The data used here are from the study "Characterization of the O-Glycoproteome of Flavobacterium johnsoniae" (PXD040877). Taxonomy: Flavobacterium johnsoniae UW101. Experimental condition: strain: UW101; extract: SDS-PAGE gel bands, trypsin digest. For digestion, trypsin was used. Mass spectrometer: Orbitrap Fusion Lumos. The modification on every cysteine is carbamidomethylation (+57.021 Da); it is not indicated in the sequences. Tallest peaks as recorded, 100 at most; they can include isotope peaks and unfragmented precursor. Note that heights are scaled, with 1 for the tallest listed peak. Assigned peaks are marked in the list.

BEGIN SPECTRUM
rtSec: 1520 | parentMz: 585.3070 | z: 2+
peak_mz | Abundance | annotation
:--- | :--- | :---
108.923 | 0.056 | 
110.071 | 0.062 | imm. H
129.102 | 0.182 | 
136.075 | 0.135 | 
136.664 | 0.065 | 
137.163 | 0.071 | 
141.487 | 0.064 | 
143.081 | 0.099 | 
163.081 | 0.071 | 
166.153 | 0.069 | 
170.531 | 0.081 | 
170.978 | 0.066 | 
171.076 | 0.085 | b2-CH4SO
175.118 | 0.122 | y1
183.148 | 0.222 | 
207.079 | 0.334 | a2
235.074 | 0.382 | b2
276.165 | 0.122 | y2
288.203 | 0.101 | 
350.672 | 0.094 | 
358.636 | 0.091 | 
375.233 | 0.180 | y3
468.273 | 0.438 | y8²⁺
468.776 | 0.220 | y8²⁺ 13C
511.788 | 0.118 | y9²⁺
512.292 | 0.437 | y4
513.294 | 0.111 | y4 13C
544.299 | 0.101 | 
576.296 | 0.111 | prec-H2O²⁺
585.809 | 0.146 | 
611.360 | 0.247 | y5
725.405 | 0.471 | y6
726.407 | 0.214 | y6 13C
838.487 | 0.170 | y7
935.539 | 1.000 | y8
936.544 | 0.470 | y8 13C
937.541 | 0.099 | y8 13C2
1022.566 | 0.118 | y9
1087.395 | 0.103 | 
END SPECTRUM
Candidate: M(ox)SPINVHVTR (secure, 99%)
Modifications: oxidation on M1; Error: -2.4 ppm; Share of listed intensity explained: 75%; Backbone bonds with an ion: 9 of 9; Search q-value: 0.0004; Protein's organism: Flavobacterium johnsoniae; Observed mass: 1168.599 Da; Order not fixed by the main ion series: none